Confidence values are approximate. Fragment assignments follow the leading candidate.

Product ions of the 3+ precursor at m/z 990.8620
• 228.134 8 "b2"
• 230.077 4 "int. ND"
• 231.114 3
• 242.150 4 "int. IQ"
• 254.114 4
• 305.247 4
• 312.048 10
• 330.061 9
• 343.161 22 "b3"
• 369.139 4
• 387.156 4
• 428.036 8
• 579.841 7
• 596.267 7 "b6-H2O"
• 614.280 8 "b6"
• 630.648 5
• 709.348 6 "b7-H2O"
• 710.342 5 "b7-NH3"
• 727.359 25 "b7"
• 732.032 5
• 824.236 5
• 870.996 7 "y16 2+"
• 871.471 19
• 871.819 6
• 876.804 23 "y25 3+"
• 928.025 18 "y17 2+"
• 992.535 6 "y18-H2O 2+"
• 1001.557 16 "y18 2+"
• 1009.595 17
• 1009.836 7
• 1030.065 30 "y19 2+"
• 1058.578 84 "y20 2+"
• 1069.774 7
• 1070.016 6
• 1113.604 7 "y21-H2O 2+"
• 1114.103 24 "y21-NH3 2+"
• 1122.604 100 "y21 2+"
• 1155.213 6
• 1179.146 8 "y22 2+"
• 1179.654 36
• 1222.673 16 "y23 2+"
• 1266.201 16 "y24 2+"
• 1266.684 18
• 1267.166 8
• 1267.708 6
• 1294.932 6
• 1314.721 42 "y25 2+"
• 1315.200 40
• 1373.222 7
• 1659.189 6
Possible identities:
1) LNDPSSIQGGFNSGNLLVGDISRIEVLR, strong
Modifications: none
Elemental formula: C128H212N38O43
Calculated monoisotopic mass: 2969.5570 Da
Organism: Caulobacter vibrioides
Precursor neutral mass: 2969.564 Da
Order taken from the database: L1-N2, S13-R28

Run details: Source organism: Caulobacter vibrioides NA1000. The study examines three hipBA toxin-antitoxin modules in Caulobacter crescentus and their role in antibiotic persistence and phosphorylation of aminoacyl-tRNA synthetases. These runs are an initial phosphoproteome of unstressed wild-type NA1000 in exponential growth, analysed as strong cation exchange fractions enriched for phosphopeptides. Sample details: strain: NA1000; material: cells; genotype: wild type; time: exponential phase; medium: PYE; extract: SCX fraction, IMAC phosphopeptide enrichment. The protease used was trypsin. The measurements used Q Exactive as the mass spectrometer and HCD for fragmentation.